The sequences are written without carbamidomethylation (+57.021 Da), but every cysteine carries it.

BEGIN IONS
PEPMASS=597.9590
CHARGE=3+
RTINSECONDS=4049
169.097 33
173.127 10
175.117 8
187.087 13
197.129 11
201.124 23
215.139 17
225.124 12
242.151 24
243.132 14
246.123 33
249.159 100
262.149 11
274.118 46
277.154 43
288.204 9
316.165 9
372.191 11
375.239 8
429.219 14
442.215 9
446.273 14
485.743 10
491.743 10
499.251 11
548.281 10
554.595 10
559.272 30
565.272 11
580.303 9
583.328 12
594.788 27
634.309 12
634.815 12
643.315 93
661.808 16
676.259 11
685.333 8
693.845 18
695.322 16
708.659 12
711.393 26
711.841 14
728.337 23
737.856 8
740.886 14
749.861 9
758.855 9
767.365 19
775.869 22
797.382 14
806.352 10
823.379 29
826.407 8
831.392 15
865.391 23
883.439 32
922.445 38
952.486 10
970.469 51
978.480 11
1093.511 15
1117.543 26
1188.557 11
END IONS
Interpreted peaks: y1 = 175.12, y2 = 262.15, y3 = 375.24, y4 = 446.27, y5 = 583.33, y7 = 711.39, y8 = 826.41, y9 = 883.44, y9++ = 442.22, y10 = 970.47, y10++ = 485.74, y11 = 1117.54, y11++ = 559.27, y12 = 1188.56, y12++ = 594.79, y13++ = 643.32, y14++ = 693.85, b2 = 277.15, y13-H2O++ = 634.31, y13-NH3++ = 634.82, y14-NH3++ = 685.33, y15-NH3++ = 749.86, a2 = 249.16, int PA = 169.10, int LS-CO = 173.13, int LS = 201.12, int LE-CO = 215.14, int LE-H2O = 225.12, int LE = 243.13, int PAF = 316.17
Best match: YLETPAFSGDGAHALSR
Estimated confidence: 0.99
PTMs: none | Elemental formula: C79H118N22O26 | Calculated mass: 1790.8588 Da | Residues the ladder does not order: Y1-L2, G11-A12

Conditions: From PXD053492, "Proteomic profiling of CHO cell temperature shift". The sample was prepared from Cricetulus griseus. The proteins had been digested by trypsin. Acquisition: HCD on Orbitrap Eclipse.